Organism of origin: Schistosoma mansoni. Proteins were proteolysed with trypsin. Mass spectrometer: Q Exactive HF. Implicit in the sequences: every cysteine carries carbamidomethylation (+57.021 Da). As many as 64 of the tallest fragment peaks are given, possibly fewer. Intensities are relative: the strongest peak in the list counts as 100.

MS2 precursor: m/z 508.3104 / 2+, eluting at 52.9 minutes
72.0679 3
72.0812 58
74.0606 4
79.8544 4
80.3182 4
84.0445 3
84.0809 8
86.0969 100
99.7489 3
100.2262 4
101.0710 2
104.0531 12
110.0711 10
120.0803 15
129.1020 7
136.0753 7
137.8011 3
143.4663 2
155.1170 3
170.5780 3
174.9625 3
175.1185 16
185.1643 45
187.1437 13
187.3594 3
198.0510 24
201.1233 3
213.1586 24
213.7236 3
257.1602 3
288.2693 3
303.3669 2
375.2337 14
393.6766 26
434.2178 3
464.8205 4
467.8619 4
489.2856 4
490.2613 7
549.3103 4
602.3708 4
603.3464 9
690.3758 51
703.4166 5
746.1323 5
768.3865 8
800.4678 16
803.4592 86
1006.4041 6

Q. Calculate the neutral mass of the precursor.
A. 1014.606 Da, where the mass equals 2 times (m/z − 1.00728).

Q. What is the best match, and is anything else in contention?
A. VLLSLDTVR (confidence 99%)

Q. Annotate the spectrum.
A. 72.0812 immonium V, 74.0606 immonium T, 86.0969 immonium L/I, 175.1185 y1, 185.1643 a2, 201.1233 internal-LS, 213.1586 b2, 257.1602 y2-NH3, 375.2337 y3, 490.2613 y4, 603.3464 y5, 690.3758 y6, 803.4592 y7

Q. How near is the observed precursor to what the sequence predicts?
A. A theoretical m/z of 508.3109 puts the error at -1.1 ppm.

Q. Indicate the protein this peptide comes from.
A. Alanine--tRNA ligase (G4VNT2), residues 591 to 599.

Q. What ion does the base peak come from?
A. Assignment for m/z 86.0969: immonium L/I, i.e. the immonium ion of leucine or isoleucine.